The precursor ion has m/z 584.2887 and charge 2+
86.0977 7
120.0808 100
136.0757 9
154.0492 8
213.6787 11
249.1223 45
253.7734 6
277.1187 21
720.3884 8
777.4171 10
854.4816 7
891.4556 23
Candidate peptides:
1. FENGPYELAK, strong, 90%
Formula: C54H78N12O17
Matched intensity: 87%
Cleavages seen: 3 of 9
Precursor neutral mass: 1166.563 Da
Interpreted peaks: {"86.0977": "imm L/I", "120.0808": "imm F", "136.0757": "imm Y", "249.1223": "a2", "277.1187": "b2", "720.3884": "y6", "777.4171": "y7", "891.4556": "y8"}

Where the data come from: This sample is of Microbacterium sp. origin. Experimental condition: strain: Viu2A. Protease for the digest: trypsin. Run on Q Exactive HF.